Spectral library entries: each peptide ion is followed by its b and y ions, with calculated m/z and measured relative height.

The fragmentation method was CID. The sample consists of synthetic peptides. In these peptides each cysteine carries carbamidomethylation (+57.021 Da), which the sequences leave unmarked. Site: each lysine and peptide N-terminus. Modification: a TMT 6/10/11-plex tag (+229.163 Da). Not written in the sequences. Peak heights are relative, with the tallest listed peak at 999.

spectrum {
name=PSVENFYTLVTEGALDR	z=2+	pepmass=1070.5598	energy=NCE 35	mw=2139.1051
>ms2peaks
[403.2299,41] y3
[414.2550,342] b2
[430.7273,14] y8²⁺
[474.2671,68] y4
[487.2693,27] y9²⁺
[513.3234,315] b3
[531.2885,712] y5
[619.3248,27] y11²⁺
[642.3660,712] b4
[660.3311,137] y6
[692.8590,14] y12²⁺
[749.8804,27] y13²⁺
[756.4089,684] b5
[761.3788,547] y7
[814.4017,41] y14²⁺
[860.4472,438] y8
[903.4774,999] b6
[907.4520,41] y16²⁺
[973.5313,370] y9
[1074.5790,110] y10
[1167.5884,465] b8
[1237.6423,712] y11
[1280.6724,534] b9
[1379.7408,780] b10
[1384.7107,383] y12
[1480.7885,205] b11
[1498.7537,725] y13
[1609.8311,370] b12
[1627.7963,575] y14
[1666.8525,96] b13
[1726.8646,150] y15
[1737.8896,110] b14
[1813.8967,123] y16
[1850.9738,41] b15
[1966.0007,506] b16
}

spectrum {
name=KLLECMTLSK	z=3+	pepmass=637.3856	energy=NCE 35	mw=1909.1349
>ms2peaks
[294.2177,130] b1²⁺
[350.7597,250] b2²⁺
[376.2757,430] y1
[407.3018,370] b3²⁺
[463.3078,879] y2
[471.8231,460] b4²⁺
[549.2803,20] y7²⁺
[551.8384,999] b5²⁺
[576.3918,549] y3
[587.4281,90] b1
[605.8223,80] y8²⁺
[617.3586,769] b6²⁺
[662.3643,10] y9²⁺
[667.8824,969] b7²⁺
[677.4395,619] y4
[700.5121,40] b2
[724.4245,430] b8²⁺
[767.9405,340] b9²⁺
[808.4800,200] y5
[813.5963,60] b3
[942.6389,100] b4
[968.5106,240] y6
[1097.5532,110] y7
[1102.6694,40] b5
[1210.6373,30] y8
[1233.7100,20] b6
[1323.7213,20] y9
[1334.7577,10] b7
[1447.8417,10] b8
}

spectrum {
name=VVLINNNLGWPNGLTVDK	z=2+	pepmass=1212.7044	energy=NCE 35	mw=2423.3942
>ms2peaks
[376.2757,160] y1
[428.3070,70] b2
[491.3027,60] y2
[541.3911,200] b3
[590.3711,80] y3
[654.4752,160] b4
[658.3640,10] y10²⁺
[691.4188,120] y4
[714.9061,10] y11²⁺
[768.5181,60] b5
[804.5028,30] y5
[861.5243,110] y6
[882.5610,90] b6
[975.5672,20] y7
[996.6039,120] b7
[1072.6200,999] y8
[1109.6880,240] b8
[1166.7095,240] b9
[1258.6993,130] y9
[1315.7208,320] y10
[1352.7888,420] b10
[1428.8048,60] y11
[1542.8478,70] y12
[1563.8845,60] b12
[1656.8907,40] y13
[1733.9900,30] b14
[1770.9336,100] y14
[1835.0377,10] b15
[1884.0177,50] y15
[1934.1061,20] b16
[1997.1017,30] y16
}

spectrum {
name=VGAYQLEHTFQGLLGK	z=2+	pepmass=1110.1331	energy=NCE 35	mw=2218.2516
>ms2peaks
[329.2386,50] b1
[376.2757,140] y1
[386.2601,120] b2
[433.2972,380] y2
[457.2972,220] b3
[546.3813,300] y3
[564.3060,20] b8²⁺
[615.3638,50] y9²⁺
[620.3605,300] b4
[659.4653,110] y4
[679.8851,40] y10²⁺
[688.3640,100] b10²⁺
[716.4868,440] y5
[748.4191,639] b5
[752.3933,70] b11²⁺
[780.9041,80] b12²⁺
[800.4564,20] y12²⁺
[837.4460,100] b13²⁺
[844.5453,200] y6
[861.5032,440] b6
[881.9881,30] y13²⁺
[893.9881,20] b14²⁺
[917.5067,40] y14²⁺
[922.4988,50] b15²⁺
[946.0174,110] y15²⁺
[990.5458,939] b7
[991.6138,999] y7
[1092.6615,569] y8
[1127.6046,260] b8
[1228.6523,160] b9
[1229.7203,829] y9
[1358.7629,370] y10
[1375.7208,80] b10
[1471.8470,220] y11
[1503.7793,200] b11
[1560.8008,70] b12
[1599.9056,60] y12
[1673.8849,150] b13
[1762.9690,60] y13
[1786.9690,120] b14
[1834.0061,10] y14
[1843.9904,70] b15
[1891.0275,90] y15
}

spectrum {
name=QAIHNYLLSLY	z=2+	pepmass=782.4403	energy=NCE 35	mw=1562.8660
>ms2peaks
[295.1652,17] y2
[397.2296,186] b5²⁺
[429.2659,34] b2
[478.7612,542] b6²⁺
[535.3032,898] b7²⁺
[542.3500,85] b3
[591.8453,931] b8²⁺
[635.3613,372] b9²⁺
[679.4089,85] b4
[691.9033,999] b10²⁺
[793.4518,51] b5
[956.5151,85] b6
[1022.5306,34] y8
[1069.5992,119] b7
[1182.6832,51] b8
}

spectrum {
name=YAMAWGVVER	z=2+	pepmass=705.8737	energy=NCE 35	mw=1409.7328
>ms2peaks
[304.1616,30] y2
[393.2336,470] b1
[403.2299,50] y3
[464.2707,539] b2
[474.2420,30] y8²⁺
[502.2984,30] y4
[509.7606,20] y9²⁺
[559.3198,440] y5
[595.3112,460] b3
[666.3483,689] b4
[745.3992,330] y6
[816.4363,450] y7
[852.4276,460] b5
[909.4490,669] b6
[947.4767,539] y8
[1008.5175,659] b7
[1018.5139,999] y9
[1107.5858,300] b8
[1236.6284,539] b9
}